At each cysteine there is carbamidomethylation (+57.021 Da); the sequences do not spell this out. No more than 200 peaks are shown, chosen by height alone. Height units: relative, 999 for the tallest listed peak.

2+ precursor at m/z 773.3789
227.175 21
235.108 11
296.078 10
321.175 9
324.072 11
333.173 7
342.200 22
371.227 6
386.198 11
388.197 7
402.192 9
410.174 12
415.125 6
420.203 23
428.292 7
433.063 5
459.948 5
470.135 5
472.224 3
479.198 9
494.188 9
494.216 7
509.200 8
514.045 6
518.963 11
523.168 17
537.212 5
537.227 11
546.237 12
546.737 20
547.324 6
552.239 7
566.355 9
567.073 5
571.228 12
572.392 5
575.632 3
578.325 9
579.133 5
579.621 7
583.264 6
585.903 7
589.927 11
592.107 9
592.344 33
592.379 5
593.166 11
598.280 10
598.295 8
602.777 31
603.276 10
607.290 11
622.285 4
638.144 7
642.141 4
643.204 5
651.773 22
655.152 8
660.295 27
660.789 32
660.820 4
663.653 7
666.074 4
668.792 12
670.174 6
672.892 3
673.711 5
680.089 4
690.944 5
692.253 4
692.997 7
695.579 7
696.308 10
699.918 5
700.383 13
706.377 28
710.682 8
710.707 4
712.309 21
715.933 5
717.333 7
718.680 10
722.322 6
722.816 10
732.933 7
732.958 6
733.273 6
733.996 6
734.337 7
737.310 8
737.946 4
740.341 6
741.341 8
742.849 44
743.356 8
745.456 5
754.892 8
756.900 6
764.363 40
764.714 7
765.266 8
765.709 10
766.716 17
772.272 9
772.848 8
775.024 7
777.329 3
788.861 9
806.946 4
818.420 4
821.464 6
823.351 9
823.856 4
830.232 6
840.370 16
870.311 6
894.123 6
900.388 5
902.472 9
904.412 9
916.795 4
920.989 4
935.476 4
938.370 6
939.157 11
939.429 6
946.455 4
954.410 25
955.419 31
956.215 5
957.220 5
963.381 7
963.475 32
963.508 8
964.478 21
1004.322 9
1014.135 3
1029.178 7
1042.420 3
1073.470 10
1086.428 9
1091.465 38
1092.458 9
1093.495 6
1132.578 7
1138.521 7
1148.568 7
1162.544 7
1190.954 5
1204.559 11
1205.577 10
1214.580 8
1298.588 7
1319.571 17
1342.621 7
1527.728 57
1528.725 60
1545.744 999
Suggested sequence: IIDLHNQEYSEGK, probability 99%
Modifications: none
Elemental formula: C67H104N18O24
Monoisotopic mass: 1544.7471 Da
Error: -2.5 ppm
Share of listed intensity explained: 58%
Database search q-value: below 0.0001
Identified fragments:
1545.74: prec
764.36: prec-H2O++
1091.47: y9
592.34: b5
963.48: b8
602.78: y10++
706.38: b6
660.30: y11++
954.41: y8
420.20: y4
342.20: b3
651.77: y11-NH3++
964.48: b8 M+1
712.31: y6
227.18: b2
1319.57: y11
840.37: y7
546.24: y9++
1204.56: y10
537.23: y9-H2O++
607.29: b10++
1073.47: y9-H2O
603.28: y10++ M+1
598.28: b10-H2O++
402.19: y4-H2O
823.35: y7-NH3
333.17: y3
1342.62: b11
583.26: y5
946.46: b8-NH3

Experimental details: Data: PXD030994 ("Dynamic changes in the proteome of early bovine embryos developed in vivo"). Sample: Bos taurus. Embryo pools lysed, reduced, alkylated and Trypsin/LysC digested with PreOmics iST kit; one embryo-equivalent (~300 ng) on Aurora C18 nanoLC column, 120 min gradient, timsTOF Pro DDA-PASEF; spectral counting quantification. Sample details: strain: Holstein (donor dams); material: pooled embryos; setting: developed in vivo; time: blastocyst. The protease here was trypsin. Instrument used: timsTOF Pro.